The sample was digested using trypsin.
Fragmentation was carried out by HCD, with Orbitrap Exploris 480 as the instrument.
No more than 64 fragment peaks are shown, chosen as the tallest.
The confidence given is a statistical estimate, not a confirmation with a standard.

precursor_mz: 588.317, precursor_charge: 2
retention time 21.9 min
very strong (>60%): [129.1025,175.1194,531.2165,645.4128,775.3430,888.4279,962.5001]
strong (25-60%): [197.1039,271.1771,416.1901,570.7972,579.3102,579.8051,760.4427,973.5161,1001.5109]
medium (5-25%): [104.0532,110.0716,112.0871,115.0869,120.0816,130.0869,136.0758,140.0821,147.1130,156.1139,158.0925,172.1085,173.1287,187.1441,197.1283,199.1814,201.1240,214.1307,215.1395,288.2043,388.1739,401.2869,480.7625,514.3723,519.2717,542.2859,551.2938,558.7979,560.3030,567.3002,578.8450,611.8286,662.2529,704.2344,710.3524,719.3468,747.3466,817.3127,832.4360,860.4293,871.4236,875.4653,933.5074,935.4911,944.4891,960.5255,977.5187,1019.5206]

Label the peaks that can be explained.
175.1194	y1 +R
288.2043	y2 +I
401.2869	y3 +I
514.3723	y4 +L
645.4128	y5 +M
760.4427	y6 +D
875.4653	y7 +D
962.5001	y8 +S
214.1307	b2 +GR
416.1901	b4 +SD
531.2165	b5 +D
662.2529	b6 +M
775.3430	b7 +L
388.1739	b7++
888.4279	b8 +I
1001.5109	b9 +I
158.0925	y1-NH3
271.1771	y2-NH3
944.4891	y8-H2O
551.2938	y9-NH3++
197.1039	b2-NH3
747.3466	a7
860.4293	a8
973.5161	a9
579.3102	precursor-H2O++
579.8051	precursor-NH3++
104.0532	immonium M
112.0871	immonium R-NH3

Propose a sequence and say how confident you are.
GRSDDMLIIR (confidence 0.99)

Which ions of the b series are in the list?
b2, b4, b5, b6, b7, b8 and b9.

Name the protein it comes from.
Phenylacetate-coenzyme A ligase (paaK-2, Q72BM0, Nitratidesulfovibrio vulgaris), residues 325 to 334; number of other genes with the same peptide: 2.

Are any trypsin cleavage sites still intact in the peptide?
1 found, after R2.